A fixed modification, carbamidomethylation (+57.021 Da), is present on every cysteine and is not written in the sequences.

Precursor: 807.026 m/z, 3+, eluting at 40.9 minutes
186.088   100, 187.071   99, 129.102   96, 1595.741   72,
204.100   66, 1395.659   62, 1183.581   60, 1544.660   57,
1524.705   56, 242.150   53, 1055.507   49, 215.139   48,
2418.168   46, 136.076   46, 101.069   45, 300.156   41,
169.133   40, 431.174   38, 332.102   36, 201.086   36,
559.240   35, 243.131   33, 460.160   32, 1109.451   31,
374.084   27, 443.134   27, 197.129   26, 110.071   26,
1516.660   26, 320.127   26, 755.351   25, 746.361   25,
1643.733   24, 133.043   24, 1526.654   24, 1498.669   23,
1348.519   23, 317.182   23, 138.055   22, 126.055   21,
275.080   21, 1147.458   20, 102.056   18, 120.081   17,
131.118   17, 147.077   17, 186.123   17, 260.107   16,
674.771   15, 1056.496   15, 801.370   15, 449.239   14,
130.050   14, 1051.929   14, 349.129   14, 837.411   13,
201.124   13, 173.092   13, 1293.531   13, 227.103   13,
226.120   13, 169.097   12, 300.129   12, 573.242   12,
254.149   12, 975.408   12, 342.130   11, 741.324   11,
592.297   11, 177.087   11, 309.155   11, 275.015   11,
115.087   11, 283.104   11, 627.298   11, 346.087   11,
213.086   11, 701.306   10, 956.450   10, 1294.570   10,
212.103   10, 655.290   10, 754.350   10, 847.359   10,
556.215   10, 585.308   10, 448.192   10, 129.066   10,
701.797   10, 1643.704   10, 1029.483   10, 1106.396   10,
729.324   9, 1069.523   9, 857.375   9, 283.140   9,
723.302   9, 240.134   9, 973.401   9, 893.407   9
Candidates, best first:
1) LEGGKDSCQGDSGGPVVCNGQLQG, 0.90
Chemical formula: C95H155N31O39S2; Theoretical neutral mass: 2418.0540 Da; Share of listed intensity explained: 33%; Backbone bonds with an ion: 11 of 23; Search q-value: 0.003; Precursor neutral mass: 2418.056 Da; Stretches of unproven order: L1-E2, G4-C8, G10-D11, S12-G14, C18-Q21, Q23-G24
Explained peaks: 204.100 -> y2 +QG; 317.182 -> y3 +L; 243.131 -> b2 +LE; 300.156 -> b3 +G; 847.359 -> b8; 975.408 -> b9 +Q; 1147.458 -> b11 +GD; 1348.519 -> b14 +SGG; 674.771 -> b14++; 723.302 -> b15++ +P; 1544.660 -> b16 +V; 1643.733 -> b17 +V; 1051.929 -> b21++; 186.088 -> y2-H2O; 187.071 -> y2-NH3; 1526.654 -> b16-H2O; 215.139 -> a2; 1516.660 -> a16; 212.103 -> internal GGP; 254.149 -> internal GPV; 300.129 -> internal NGQ; 332.102 -> internal CNG; 460.160 -> internal CNGQ; 102.056 -> imm E; 133.043 -> imm C(cam)

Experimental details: This one is from Mus musculus. Take into account that no protease digestion was applied to these peptides. Spectra from Q Exactive.